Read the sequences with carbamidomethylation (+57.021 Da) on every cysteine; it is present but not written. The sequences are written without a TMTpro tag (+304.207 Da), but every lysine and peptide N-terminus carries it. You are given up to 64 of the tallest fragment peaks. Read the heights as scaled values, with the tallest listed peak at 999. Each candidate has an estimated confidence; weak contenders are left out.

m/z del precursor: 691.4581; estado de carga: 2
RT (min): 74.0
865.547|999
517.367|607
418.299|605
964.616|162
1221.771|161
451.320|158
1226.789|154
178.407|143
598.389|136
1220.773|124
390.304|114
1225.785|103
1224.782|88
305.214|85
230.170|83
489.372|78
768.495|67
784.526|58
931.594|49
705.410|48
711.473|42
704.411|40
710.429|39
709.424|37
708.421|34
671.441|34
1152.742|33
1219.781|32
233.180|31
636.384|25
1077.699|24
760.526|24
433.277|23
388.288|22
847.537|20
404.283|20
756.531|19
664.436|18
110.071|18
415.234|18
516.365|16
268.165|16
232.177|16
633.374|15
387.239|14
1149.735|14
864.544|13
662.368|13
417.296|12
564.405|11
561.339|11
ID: LVPGLFK
Match probability: 99%
PTMs: only the fixed ones; Theoretical neutral mass: 1380.8990 Da; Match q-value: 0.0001; Precursor neutral mass: 1380.902 Da; Order not fixed by the main ion series: none
Ion assignments: 268.17 -> int PGL, 305.21 -> whole tag, 390.30 -> a1, 415.23 -> int PGLF, 418.30 -> b1, 433.28 -> y5++, 451.32 -> y1, 489.37 -> a2, 517.37 -> b2, 598.39 -> y2, 671.44 -> b4, 711.47 -> y3, 756.53 -> a5, 768.50 -> y4, 784.53 -> b5, 865.55 -> y5, 931.59 -> b6, 964.62 -> y6

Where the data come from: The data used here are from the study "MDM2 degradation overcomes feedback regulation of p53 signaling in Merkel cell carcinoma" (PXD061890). The biological material was derived from Homo sapiens. Enzyme: trypsin. The instrument was Orbitrap Fusion Lumos, and the fragmentation method was HCD.